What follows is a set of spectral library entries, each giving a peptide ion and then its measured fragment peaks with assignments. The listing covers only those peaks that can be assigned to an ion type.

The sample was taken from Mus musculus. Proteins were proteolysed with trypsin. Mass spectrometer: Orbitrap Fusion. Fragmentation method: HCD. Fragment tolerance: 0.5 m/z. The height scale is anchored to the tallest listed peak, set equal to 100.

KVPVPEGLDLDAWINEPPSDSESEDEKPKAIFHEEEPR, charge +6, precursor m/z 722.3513
159.0 22 immonium W / 228.1 6 b2 /
272.1 19 y2 / 424.3 10 b4 /
472.3 4 y7^2 / 512.3 8 y4-H2O /
677.0 16 y11^2 / 690.5 5 b7-NH3 /
707.5 10 b7 / 819.8 32 y21^3 /
846.0 11 y22-H2O^3 / 852.1 100 y22^3 /
935.6 8 b9 / 936.5 6 b9 M+1 /
943.5 6 y7 / 1127.6 5 y9 /
1136.7 4 y19^2 / 1180.3 5 y20^2 /
1228.8 10 y21^2 / 1234.7 4 b12 /
1235.7 3 b12 M+1 / 1277.2 4 y22^2
P(correct): 99%

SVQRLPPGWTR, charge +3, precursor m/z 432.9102
157.0 32 y1-H2O / 159.0 89 immonium W /
175.0 20 y1 / 187.1 15 b2 /
236.1 22 b4^2 / 308.7 15 y5^2 /
341.0 6 b6^2 / 357.2 16 y6^2 /
443.2 5 a4 / 462.2 9 y3 /
471.3 48 b4 / 472.3 8 b4 M+1 /
491.8 8 y8^2 / 519.2 32 y4 /
556.0 85 y9^2 / 584.3 32 b5 /
585.4 10 b5 M+1 / 605.5 4 y10^2 /
616.3 100 y5 / 617.3 16 y5 M+1 /
696.3 5 y6-NH3 / 713.4 25 y6 /
714.5 5 y6 M+1 / 826.5 8 y7 /
835.5 2 b8
P(correct): 99%

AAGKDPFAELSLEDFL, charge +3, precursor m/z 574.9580
120.2 77 immonium F / 132.1 100 y1 /
143.1 24 b2 / 279.2 39 y2 /
379.7 15 b8^2 / 443.2 31 b5 /
444.2 46 b9^2 / 500.8 19 b10^2 /
535.4 76 b11-H2O^2 / 544.4 40 b11^2 /
665.4 14 b13^2 / 687.3 34 b7 /
688.3 19 b7 M+1 / 758.2 45 b8 /
759.3 21 b8 M+1 / 887.4 74 b9 /
888.4 30 b9 M+1 / 1000.4 29 b10 /
1001.5 22 b10 M+1 / 1069.6 29 b11-H2O /
1070.5 22 b11-H2O M+1 / 1087.5 21 b11 /
1444.7 6 b14
P(correct): 99%

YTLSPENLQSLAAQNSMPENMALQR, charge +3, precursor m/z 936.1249
136.1 9 immonium Y / 175.1 8 y1 /
265.1 8 b2 / 285.2 5 y2-H2O /
303.3 8 y2 / 360.1 8 b3-H2O /
398.2 10 y3-H2O / 416.3 6 y3 /
447.1 7 b4-H2O / 465.3 11 b4 /
479.8 36 y8^2 / 487.2 9 y4 /
659.4 6 b12^2 / 732.4 8 y6 /
733.4 5 y6 M+1 / 850.6 6 b16-H2O^2 /
859.5 15 b16^2 / 958.5 100 y8 /
959.5 38 y8 M+1 / 1028.5 6 b9-H2O /
1046.6 5 b9 / 1089.5 15 y9 /
1090.6 8 y9 M+1 / 1115.6 9 b10-H2O /
1176.5 13 y10 / 1177.6 7 y10 M+1 /
1290.5 17 y11 / 1291.6 12 y11 M+1 /
1418.6 6 y12 / 1419.8 5 y12 M+1
P(correct): 99%

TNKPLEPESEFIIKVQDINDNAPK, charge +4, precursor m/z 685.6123
129.1 64 y1-H2O / 147.1 14 y1 /
199.2 29 b2-NH3 / 226.2 20 y2-H2O /
244.2 38 y2 / 342.2 20 b6^2 /
429.1 45 y4 / 441.4 19 b4 /
554.4 21 b5 / 683.4 62 b6 /
734.5 53 y13^2 / 771.5 19 y7 /
808.2 100 y14^2 / 872.6 32 y15^2 /
886.5 22 y8 / 916.2 79 y16^2 /
980.6 23 y17^2 / 1014.5 18 y9 /
1015.6 10 y9 M+1 / 1029.2 26 y18^2 /
1084.7 13 y19-H2O^2 / 1113.5 26 y10 /
1114.5 17 y10 M+1 / 1125.5 11 b10 /
1126.6 8 b10 M+1 / 1241.6 10 y11
P(correct): 99%